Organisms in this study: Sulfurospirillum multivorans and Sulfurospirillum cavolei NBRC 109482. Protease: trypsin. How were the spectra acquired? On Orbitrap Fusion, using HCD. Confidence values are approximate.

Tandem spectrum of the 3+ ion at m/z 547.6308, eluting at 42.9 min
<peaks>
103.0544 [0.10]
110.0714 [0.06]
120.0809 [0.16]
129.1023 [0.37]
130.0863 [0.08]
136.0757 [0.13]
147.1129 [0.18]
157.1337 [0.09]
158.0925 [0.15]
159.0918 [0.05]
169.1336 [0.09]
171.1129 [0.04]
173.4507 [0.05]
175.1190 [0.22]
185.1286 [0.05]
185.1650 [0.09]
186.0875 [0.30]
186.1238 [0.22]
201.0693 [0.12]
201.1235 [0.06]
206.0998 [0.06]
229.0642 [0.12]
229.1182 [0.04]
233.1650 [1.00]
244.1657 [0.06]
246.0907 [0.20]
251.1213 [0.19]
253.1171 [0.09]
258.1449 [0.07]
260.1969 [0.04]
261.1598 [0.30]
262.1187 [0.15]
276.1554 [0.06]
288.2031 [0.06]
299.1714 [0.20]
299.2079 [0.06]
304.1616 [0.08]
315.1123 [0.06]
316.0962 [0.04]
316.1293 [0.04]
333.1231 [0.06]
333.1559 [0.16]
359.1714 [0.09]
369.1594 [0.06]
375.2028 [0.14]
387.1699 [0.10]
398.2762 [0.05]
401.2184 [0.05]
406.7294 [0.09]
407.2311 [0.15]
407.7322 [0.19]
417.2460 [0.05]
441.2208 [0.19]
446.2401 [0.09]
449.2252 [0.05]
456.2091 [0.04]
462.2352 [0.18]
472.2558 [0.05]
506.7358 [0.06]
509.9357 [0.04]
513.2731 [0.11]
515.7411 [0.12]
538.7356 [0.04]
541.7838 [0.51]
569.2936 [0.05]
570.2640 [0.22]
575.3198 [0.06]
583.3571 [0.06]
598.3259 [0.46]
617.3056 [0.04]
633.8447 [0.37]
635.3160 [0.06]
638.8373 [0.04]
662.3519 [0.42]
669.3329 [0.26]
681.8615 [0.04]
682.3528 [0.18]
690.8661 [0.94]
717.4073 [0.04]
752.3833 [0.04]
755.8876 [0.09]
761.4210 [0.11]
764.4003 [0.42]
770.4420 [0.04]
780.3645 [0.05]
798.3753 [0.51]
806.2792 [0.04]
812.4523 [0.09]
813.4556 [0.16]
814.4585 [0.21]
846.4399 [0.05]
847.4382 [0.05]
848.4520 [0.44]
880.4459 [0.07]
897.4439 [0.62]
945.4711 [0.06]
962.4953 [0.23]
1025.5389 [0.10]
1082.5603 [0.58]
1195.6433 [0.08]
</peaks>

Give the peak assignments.
m/z 175.12: y1+
m/z 304.16: y2+
m/z 441.22: y3+
m/z 570.26: y4+
m/z 669.33: y5+
m/z 798.38: y6+
m/z 897.44: y7+
m/z 449.23: y7++
m/z 1025.54: y8+
m/z 513.27: y8++
m/z 1082.56: y9+
m/z 541.78: y9++
m/z 1195.64: y10+
m/z 598.33: y10++
m/z 633.84: y11++
m/z 690.87: y12++
m/z 764.40: y13++
m/z 509.94: y13+++
m/z 261.16: b2+
m/z 375.20: b3+
m/z 446.24: b4+
m/z 158.09: y1-NH3+
m/z 780.36: y6-H2O+
m/z 681.86: y12-H2O++
m/z 682.35: y12-NH3++
m/z 755.89: y13-NH3++
m/z 233.17: a2+
m/z 157.13: int(AI-CO)
m/z 171.11: int(IG)
m/z 185.13: int(AI)
m/z 186.09: int(NA)
m/z 186.12: int(GK)
m/z 201.12: int(VE-CO)
m/z 229.12: int(VE)
m/z 262.12: int(FN)
m/z 299.17: int(NAI)
m/z 299.21: int(IGK)
m/z 333.16: int(FNA)
m/z 398.28: int(IGKV)
m/z 110.07: imm H
m/z 120.08: imm F

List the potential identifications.
LFNAIGKVEVEHER (very strong, 99%)